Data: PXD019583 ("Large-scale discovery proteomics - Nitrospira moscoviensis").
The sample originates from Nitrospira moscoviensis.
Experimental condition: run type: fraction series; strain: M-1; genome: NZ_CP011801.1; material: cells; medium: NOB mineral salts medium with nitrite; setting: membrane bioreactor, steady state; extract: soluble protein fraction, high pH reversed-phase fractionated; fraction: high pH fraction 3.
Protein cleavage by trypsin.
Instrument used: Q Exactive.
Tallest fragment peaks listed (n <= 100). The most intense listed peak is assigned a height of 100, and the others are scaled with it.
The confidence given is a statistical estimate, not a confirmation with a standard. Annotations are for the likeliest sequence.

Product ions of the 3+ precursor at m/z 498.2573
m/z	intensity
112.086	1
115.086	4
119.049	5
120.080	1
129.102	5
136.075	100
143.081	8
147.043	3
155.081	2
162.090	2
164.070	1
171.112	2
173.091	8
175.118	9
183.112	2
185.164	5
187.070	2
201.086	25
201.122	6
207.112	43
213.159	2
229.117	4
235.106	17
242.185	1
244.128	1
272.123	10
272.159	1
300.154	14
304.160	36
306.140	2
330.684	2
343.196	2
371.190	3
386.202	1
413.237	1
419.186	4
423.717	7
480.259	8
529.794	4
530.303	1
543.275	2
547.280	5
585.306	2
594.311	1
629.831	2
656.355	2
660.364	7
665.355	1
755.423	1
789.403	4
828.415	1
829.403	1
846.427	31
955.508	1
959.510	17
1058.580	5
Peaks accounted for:
175.12 → y1 +R
304.16 → y2 +E
419.19 → y3 +D
547.28 → y4 +K
660.36 → y5 +L
330.68 → y5++
789.40 → y6 +E
846.43 → y7 +G
423.72 → y7++
959.51 → y8 +L
480.26 → y8++
1058.58 → y9 +V
529.79 → y9++
594.31 → y10++ +E
629.83 → y11++ +A
665.36 → y12++ +A
235.11 → b2 +YA
306.14 → b3 +A
386.20 → y6-H2O++
828.42 → y7-H2O
829.40 → y7-NH3
585.31 → y10-H2O++
207.11 → a2
115.09 → internal AA-CO
143.08 → internal AA
171.11 → internal LG
173.09 → internal AE-CO
185.16 → internal VL-CO
187.07 → internal GE
201.09 → internal AE
201.12 → internal EV-CO
213.16 → internal VL
229.12 → internal EV
242.19 → internal LK
244.13 → internal KD
272.12 → internal AAE
300.15 → internal AEV
371.19 → internal AAEV
413.24 → internal AEVL
112.09 → imm R-NH3
136.08 → imm Y
Proposed peptide: YAAEVLGELKDER (99%)
Error: -4.6 ppm
Share of listed intensity explained: 93%
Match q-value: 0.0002
Protein match: HEAT repeat domain-containing protein (NITMOv2_4495, A0A0K2GJ17)
Protein positions: 118-130
Taxon: Nitrospira moscoviensis
Residues the ladder does not order: none